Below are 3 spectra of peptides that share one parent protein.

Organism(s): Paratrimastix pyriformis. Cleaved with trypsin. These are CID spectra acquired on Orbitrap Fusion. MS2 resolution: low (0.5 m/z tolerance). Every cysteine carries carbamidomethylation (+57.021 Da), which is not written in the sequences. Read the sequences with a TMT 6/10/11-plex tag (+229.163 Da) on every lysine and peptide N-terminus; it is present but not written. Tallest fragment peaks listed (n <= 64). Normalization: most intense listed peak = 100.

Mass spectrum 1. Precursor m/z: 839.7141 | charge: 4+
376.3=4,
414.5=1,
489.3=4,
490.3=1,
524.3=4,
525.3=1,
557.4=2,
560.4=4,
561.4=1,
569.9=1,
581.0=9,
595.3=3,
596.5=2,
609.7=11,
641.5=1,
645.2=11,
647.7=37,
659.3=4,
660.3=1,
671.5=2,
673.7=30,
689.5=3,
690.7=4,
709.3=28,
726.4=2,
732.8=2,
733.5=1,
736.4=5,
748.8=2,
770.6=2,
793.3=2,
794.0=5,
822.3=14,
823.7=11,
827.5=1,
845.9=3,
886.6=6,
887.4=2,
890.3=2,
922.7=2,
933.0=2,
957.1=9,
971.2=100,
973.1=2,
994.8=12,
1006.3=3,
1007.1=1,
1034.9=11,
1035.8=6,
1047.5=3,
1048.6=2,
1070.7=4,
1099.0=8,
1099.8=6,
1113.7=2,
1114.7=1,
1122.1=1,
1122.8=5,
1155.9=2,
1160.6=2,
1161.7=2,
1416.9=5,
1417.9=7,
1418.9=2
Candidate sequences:
1) DQWYPQLGAGAPAWDKPVDIEAIK	0.99
Fragment annotation:
376.3=4 = y1+,
414.5=1 = unassigned,
489.3=4 = y2+,
490.3=1 = y2+ M+1,
524.3=4 = unassigned,
525.3=1 = unassigned,
557.4=2 = unassigned,
560.4=4 = y3+,
561.4=1 = y3+ M+1,
569.9=1 = unassigned,
581.0=9 = b7++,
595.3=3 = unassigned,
596.5=2 = unassigned,
609.7=11 = unassigned,
641.5=1 = unassigned,
645.2=11 = b9++,
647.7=37 = y13+++,
659.3=4 = b3+,
660.3=1 = b3+ M+1,
671.5=2 = unassigned,
673.7=30 = b10++,
689.5=3 = y4+,
690.7=4 = unassigned,
709.3=28 = b11++,
726.4=2 = unassigned,
732.8=2 = unassigned,
733.5=1 = unassigned,
736.4=5 = unassigned,
748.8=2 = unassigned,
770.6=2 = unassigned,
793.3=2 = unassigned,
794.0=5 = unassigned,
822.3=14 = b4+,
823.7=11 = unassigned,
827.5=1 = unassigned,
845.9=3 = unassigned,
886.6=6 = unassigned,
887.4=2 = unassigned,
890.3=2 = unassigned,
922.7=2 = unassigned,
933.0=2 = unassigned,
957.1=9 = unassigned,
971.2=100 = unassigned,
973.1=2 = unassigned,
994.8=12 = unassigned,
1006.3=3 = y14++,
1007.1=1 = unassigned,
1034.9=11 = y15++,
1035.8=6 = unassigned,
1047.5=3 = b6+,
1048.6=2 = unassigned,
1070.7=4 = unassigned,
1099.0=8 = y17++,
1099.8=6 = unassigned,
1113.7=2 = y8+,
1114.7=1 = y8+ M+1,
1122.1=1 = unassigned,
1122.8=5 = unassigned,
1155.9=2 = unassigned,
1160.6=2 = unassigned,
1161.7=2 = unassigned,
1416.9=5 = b11+,
1417.9=7 = unassigned,
1418.9=2 = unassigned

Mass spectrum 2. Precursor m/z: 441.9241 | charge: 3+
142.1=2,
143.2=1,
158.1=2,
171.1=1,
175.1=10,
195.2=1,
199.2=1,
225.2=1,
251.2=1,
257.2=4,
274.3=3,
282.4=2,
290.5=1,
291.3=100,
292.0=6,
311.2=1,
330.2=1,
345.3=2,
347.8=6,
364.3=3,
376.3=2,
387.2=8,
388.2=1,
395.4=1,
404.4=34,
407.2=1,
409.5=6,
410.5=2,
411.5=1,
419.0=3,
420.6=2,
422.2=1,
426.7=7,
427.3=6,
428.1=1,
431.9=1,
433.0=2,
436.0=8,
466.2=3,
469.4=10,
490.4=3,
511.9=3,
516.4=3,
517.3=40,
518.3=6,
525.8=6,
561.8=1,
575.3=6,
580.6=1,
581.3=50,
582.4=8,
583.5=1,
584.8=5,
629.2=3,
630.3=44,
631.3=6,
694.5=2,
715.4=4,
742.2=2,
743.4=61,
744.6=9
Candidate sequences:
1) DGDLIHGLVR	0.99
Fragment annotation:
142.1=2 = unassigned,
143.2=1 = unassigned,
158.1=2 = y1-NH3+,
171.1=1 = unassigned,
175.1=10 = y1+,
195.2=1 = unassigned,
199.2=1 = unassigned,
225.2=1 = unassigned,
251.2=1 = unassigned,
257.2=4 = y2-NH3+,
274.3=3 = y2+,
282.4=2 = unassigned,
290.5=1 = unassigned,
291.3=100 = y5++,
292.0=6 = unassigned,
311.2=1 = unassigned,
330.2=1 = unassigned,
345.3=2 = b1+,
347.8=6 = y6++,
364.3=3 = unassigned,
376.3=2 = unassigned,
387.2=8 = y3+,
388.2=1 = y3+ M+1,
395.4=1 = unassigned,
404.4=34 = y7++,
407.2=1 = unassigned,
409.5=6 = unassigned,
410.5=2 = unassigned,
411.5=1 = unassigned,
419.0=3 = unassigned,
420.6=2 = unassigned,
422.2=1 = unassigned,
426.7=7 = unassigned,
427.3=6 = y4-NH3+,
428.1=1 = y4-NH3+ M+1,
431.9=1 = unassigned,
433.0=2 = unassigned,
436.0=8 = unassigned,
466.2=3 = unassigned,
469.4=10 = b7++,
490.4=3 = y9++,
511.9=3 = unassigned,
516.4=3 = unassigned,
517.3=40 = b3+,
518.3=6 = b3+ M+1,
525.8=6 = b8++,
561.8=1 = unassigned,
575.3=6 = b9++,
580.6=1 = unassigned,
581.3=50 = y5+,
582.4=8 = y5+ M+1,
583.5=1 = unassigned,
584.8=5 = unassigned,
629.2=3 = unassigned,
630.3=44 = b4+,
631.3=6 = b4+ M+1,
694.5=2 = unassigned,
715.4=4 = unassigned,
742.2=2 = unassigned,
743.4=61 = b5+,
744.6=9 = unassigned

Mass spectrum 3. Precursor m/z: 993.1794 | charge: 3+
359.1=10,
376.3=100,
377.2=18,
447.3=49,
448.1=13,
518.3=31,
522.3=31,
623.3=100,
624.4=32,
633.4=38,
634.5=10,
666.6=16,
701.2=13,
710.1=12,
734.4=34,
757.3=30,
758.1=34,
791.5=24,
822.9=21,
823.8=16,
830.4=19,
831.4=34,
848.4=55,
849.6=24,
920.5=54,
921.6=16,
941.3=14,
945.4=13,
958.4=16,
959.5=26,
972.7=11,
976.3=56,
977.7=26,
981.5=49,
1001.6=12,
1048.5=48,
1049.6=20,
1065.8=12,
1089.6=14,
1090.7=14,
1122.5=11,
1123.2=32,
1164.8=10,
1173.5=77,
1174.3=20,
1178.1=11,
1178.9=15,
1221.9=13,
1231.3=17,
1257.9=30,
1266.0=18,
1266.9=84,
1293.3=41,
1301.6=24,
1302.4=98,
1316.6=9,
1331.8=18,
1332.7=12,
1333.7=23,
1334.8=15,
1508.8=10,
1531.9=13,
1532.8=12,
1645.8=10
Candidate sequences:
1) EYTPAEAGPWSLLDELQNTDAAK	0.99
Fragment annotation:
359.1=10 = b1+,
376.3=100 = y1+,
377.2=18 = y1+ M+1,
447.3=49 = y2+,
448.1=13 = unassigned,
518.3=31 = y3+,
522.3=31 = b2+,
623.3=100 = b3+,
624.4=32 = b3+ M+1,
633.4=38 = y4+,
634.5=10 = y4+ M+1,
666.6=16 = unassigned,
701.2=13 = unassigned,
710.1=12 = b11++,
734.4=34 = y5+,
757.3=30 = unassigned,
758.1=34 = unassigned,
791.5=24 = b5+,
822.9=21 = b13++,
823.8=16 = unassigned,
830.4=19 = y6-H2O+,
831.4=34 = y6-NH3+,
848.4=55 = y6+,
849.6=24 = y6+ M+1,
920.5=54 = b6+,
921.6=16 = b6+ M+1,
941.3=14 = unassigned,
945.4=13 = b15++,
958.4=16 = y7-H2O+,
959.5=26 = y7-NH3+,
972.7=11 = unassigned,
976.3=56 = unassigned,
977.7=26 = unassigned,
981.5=49 = unassigned,
1001.6=12 = b16++,
1048.5=48 = b8+,
1049.6=20 = b8+ M+1,
1065.8=12 = b17++,
1089.6=14 = y8+,
1090.7=14 = unassigned,
1122.5=11 = b18++,
1123.2=32 = unassigned,
1164.8=10 = unassigned,
1173.5=77 = b19++,
1174.3=20 = unassigned,
1178.1=11 = y20++,
1178.9=15 = unassigned,
1221.9=13 = unassigned,
1231.3=17 = unassigned,
1257.9=30 = unassigned,
1266.0=18 = b21++,
1266.9=84 = unassigned,
1293.3=41 = unassigned,
1301.6=24 = unassigned,
1302.4=98 = unassigned,
1316.6=9 = y10-NH3+,
1331.8=18 = unassigned,
1332.7=12 = unassigned,
1333.7=23 = y10+,
1334.8=15 = y10+ M+1,
1508.8=10 = unassigned,
1531.9=13 = b12+,
1532.8=12 = b12+ M+1,
1645.8=10 = unassigned

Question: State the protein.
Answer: 6-deoxyerythronolide-B synthase EryA1 (PAPYR_2110, A0ABQ8UUU9).